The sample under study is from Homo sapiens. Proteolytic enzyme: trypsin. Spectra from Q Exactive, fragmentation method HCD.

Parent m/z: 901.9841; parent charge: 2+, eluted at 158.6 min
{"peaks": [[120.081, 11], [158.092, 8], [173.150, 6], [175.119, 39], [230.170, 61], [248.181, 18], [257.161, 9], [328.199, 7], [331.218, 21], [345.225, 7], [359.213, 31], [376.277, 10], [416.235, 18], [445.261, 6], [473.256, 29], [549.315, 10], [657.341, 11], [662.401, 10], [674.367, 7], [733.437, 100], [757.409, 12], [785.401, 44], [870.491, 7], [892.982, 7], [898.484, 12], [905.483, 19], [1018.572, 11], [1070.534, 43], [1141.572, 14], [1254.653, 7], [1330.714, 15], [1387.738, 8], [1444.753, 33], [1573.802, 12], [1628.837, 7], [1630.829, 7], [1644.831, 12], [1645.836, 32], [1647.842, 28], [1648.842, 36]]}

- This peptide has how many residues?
  16 residues long.

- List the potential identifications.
  (+229.16)-EGGPSQIGDALGFAVR (confidence 99%)

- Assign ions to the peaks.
  175.12 = y1 +R; 345.23 = y3 +AV; 549.32 = y5 +GF; 662.40 = y6 +L; 733.44 = y7 +A; 905.48 = y9 +GD; 1018.57 = y10 +I; 1330.71 = y13 +PSQ; 1387.74 = y14 +G; 1444.75 = y15 +G; 359.21 = b1 +(+229.16)-E; 416.24 = b2 +G; 473.26 = b3 +G; 657.34 = b5 +PS; 785.40 = b6 +Q; 898.48 = b7 +I; 1070.53 = b9 +GD; 1141.57 = b10 +A; 1254.65 = b11 +L; 1628.84 = b15; 158.09 = y1-17; 257.16 = y2-17; 328.20 = y3-17; 331.22 = a1; 445.26 = a3; 757.41 = a6; 870.49 = a7; 892.98 = parent-18(2+); 120.08 = imm. F; 230.17 = whole tag

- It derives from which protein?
  von Willebrand factor (VWF, P04275), residues 1764 to 1779.

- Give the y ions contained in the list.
  y1, y3, y5, y6, y7, y9, y10, y13, y14 and y15.

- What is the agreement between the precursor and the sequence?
  The expected m/z is 901.9836, making the error +0.6 ppm.

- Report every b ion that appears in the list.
  b1, b2, b3, b5, b6, b7, b9, b10, b11 and b15.